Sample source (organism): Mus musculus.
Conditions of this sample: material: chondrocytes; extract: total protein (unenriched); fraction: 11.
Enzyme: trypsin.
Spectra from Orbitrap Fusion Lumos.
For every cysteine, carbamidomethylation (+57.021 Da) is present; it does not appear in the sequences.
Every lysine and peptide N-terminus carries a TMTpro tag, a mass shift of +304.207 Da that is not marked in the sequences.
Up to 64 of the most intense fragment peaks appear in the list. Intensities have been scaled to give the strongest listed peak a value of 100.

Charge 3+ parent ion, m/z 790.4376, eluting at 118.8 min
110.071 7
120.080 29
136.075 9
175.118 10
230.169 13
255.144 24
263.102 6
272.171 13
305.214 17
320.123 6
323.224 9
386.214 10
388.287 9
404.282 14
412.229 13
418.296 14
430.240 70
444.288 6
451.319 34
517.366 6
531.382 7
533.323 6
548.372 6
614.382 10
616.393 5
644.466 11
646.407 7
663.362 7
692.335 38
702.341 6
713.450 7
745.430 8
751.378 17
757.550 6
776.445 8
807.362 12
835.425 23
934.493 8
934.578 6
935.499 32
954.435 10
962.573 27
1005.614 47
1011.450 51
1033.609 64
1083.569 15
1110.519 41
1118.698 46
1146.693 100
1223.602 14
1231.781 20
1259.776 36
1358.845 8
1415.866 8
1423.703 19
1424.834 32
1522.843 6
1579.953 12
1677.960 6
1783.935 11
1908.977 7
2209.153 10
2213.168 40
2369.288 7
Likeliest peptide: RPFGISALIVGFDFDGTPR
Confidence: 99%
Modifications: only the fixed ones
Calculated mass: 2368.2864 Da
Precursor error: +1.9 ppm
Cleavages seen: 12 of 18
Protein match: Proteasome subunit alpha type-7 (Psma7, Q9Z2U0)
Position in protein: 125-143
Protein's organism: Mus musculus
Precursor neutral mass: 2368.291 Da
Fragment assignments:
b8 1146.693
y4 430.240
b7 1033.609
y9 1011.450
a7 1005.614
a8 1118.698
y10 1110.519
y6 692.335
b9 1259.776
imm(F) 120.080
b6 962.573
y2-NH3 255.144
a9 1231.781
intact tag 305.214
y11 1223.602
y4-H2O 412.229
y2 272.171
y7 807.362
y1 175.118
y8 954.435
b4-NH3 745.430
b10 1358.845
b11 1415.866
y18 1908.977
p 2369.288
a6 934.578
internal-FD 263.102
b13 1677.960
internal-GFD 320.123